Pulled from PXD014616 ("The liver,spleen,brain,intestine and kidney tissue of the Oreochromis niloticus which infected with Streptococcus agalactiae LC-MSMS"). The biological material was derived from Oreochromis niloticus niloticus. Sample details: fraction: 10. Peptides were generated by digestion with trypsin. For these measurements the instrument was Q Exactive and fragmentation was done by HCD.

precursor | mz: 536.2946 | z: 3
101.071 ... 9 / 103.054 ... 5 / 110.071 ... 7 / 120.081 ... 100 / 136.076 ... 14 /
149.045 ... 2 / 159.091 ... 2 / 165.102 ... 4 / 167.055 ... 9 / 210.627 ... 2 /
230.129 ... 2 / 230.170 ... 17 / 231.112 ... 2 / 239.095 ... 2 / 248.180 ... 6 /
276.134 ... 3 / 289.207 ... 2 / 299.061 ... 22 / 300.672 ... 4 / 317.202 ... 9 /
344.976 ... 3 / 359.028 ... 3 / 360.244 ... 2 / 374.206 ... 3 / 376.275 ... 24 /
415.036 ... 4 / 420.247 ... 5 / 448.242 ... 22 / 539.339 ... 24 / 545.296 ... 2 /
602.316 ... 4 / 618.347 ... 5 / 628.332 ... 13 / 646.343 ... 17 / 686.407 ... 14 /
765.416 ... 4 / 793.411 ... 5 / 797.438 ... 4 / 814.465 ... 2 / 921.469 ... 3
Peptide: [+229.1629]-SMPTFQFYK[+229.1629] (0.99)
Modifications: a TMT 6/10/11-plex tag on the N-terminus and a TMT 6/10/11-plex tag on K9; Chemical formula: C71[13C]8H117N13[15N]2O18S; Theoretical neutral mass: 1605.8631 Da; Intensity explained: 78%; Bonds covered: 8 of 8; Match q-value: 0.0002; Precursor neutral mass: 1605.862 Da
Identified fragments: 101.07 immonium Q | 120.08 immonium F | 136.08 immonium Y | 230.17 tag ion | 276.13 internal FQ | 289.21 a1 | 317.20 b1 | 376.28 y1 | 420.25 a2 | 448.24 b2 | 539.34 y2 | 545.30 b3 | 618.35 a4 | 628.33 b4-H2O | 646.34 b4 | 686.41 y3 | 765.42 a5 | 793.41 b5 | 797.44 y4-NH3 | 814.47 y4 | 921.47 b6